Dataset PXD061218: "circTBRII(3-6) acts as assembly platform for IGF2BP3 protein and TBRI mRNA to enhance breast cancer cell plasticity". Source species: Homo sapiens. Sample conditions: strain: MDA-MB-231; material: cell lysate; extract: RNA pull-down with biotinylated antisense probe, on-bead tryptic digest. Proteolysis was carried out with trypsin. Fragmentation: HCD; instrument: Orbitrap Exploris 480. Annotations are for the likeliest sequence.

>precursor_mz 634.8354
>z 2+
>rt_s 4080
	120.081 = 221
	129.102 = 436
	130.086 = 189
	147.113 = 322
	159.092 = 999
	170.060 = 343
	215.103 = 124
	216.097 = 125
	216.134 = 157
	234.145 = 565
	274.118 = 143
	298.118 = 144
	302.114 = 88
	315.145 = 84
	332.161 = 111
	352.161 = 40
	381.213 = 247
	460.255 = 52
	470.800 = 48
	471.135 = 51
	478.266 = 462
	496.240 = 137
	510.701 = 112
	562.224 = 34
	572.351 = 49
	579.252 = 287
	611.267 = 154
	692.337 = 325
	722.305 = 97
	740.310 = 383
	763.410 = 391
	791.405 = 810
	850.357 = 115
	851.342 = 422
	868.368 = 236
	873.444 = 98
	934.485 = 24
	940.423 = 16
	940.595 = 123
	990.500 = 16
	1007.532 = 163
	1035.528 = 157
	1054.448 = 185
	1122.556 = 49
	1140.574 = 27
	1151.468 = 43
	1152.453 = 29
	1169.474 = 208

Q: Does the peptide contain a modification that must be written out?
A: No modification to report.

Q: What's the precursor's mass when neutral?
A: 1267.656 Da, found by subtracting 1.00728 from the m/z and multiplying the difference by 2.

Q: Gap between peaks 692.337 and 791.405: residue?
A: They sit 99.068 apart, and that matches valine (V) (residue mass 99.068).

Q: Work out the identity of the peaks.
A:
y1 +K 147.113
y2 +S 234.145
y3 +F 381.213
y4 +P 478.266
b5 579.252
b6 +I 692.337
b7 +V 791.405
b9 +PF 1035.528
b10 +S 1122.556
y1-H2O 129.102
y1-NH3 130.086
y2-H2O 216.134
y4-H2O 460.255
b5-NH3 562.224
a7 763.410
a9 1007.532
internal PFS 332.161
immonium F 120.081

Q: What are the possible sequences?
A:
  RYGSDIVPFSK: 0.99